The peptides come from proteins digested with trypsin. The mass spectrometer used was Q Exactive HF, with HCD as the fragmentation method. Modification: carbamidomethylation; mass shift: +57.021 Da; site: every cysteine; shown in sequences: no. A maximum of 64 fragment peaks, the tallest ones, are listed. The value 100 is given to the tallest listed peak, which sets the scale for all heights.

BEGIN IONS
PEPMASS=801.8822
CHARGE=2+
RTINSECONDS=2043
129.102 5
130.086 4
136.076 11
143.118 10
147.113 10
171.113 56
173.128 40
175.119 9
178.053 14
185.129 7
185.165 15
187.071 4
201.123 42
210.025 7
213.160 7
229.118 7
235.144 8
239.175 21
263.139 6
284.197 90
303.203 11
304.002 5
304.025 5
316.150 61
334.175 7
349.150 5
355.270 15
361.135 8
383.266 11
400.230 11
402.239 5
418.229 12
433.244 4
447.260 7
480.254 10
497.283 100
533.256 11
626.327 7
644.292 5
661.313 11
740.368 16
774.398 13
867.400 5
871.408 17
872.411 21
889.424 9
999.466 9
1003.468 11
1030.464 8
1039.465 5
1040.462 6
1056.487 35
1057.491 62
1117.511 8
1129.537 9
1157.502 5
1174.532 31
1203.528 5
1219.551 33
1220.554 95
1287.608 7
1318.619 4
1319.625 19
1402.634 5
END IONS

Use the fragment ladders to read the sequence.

The precursor sits at m/z 801.8822 with charge 2+, so the neutral mass is 1601.750 Da.

The y series goes from the C-terminus, and its starting value is water plus a proton (19.018):
y1 147.113: +128.095 = K
y? 303.203: +156.090 = possibly R, or G + V (order not shown)
y? 418.229: +115.026 = D
y? 533.256: +115.027 = D
y? 661.313: +128.057 = Q
y? 774.398: +113.085 = L/I
y? 889.424: +115.026 = D
y? 1003.468: +114.044 = N
y? 1117.511: +114.043 = N
y? 1174.532: +57.021 = G
y? 1287.608: +113.076 = L/I
y? 1402.634: +115.026 = D
The last y ion falls 200.12 short of MH+, which corresponds to possibly L/I + S, or T + V (order not shown)

b ions read from the N-terminal end; the starting point is a proton (1.007):
b2 201.123: +200.116 = possibly L/I + S, or T + V (order not shown)
b3 316.150: +115.027 = D

Together the steps give {200.116}DLGNNDLQDD{156.090}K, with each open stretch written as its mass. Any L could be I.

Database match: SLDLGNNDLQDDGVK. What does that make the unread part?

200.116 = SL (calculated 200.116)
156.090 = GV (calculated 156.090)
Its calculated mass is 1601.753 Da, and the precursor gives 1601.750.

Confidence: high, 99%
Explained peaks: 129.102 = y(1)-H2O+, 130.086 = y(1)-NH3+, 147.113 = y(1)+, 173.128 = a(2)+, 201.123 = b(2)+, 303.203 = y(3)+, 316.150 = b(3)+, 418.229 = y(4)+, 533.256 = y(5)+, 644.292 = y(6)-NH3+, 661.313 = y(6)+, 774.398 = y(7)+, 871.408 = y(8)-H2O+, 889.424 = y(8)+, 1003.468 = y(9)+, 1117.511 = y(10)+, 1157.502 = y(11)-NH3+, 1174.532 = y(11)+, 1287.608 = y(12)+, 1402.634 = y(13)+
Probably mixed in: VALVYGQMNEPPGAR (2+), giving 171.113 = b(2)+, 175.119 = y(1)+, 284.197 = b(3)+, 383.266 = b(4)+, 400.230 = y(4)+, 497.283 = y(5)+, 626.327 = y(6)+, 740.368 = y(7)+, 999.466 = y(9)+, 1056.487 = y(10)+, 1219.551 = y(11)+, 1318.619 = y(12)+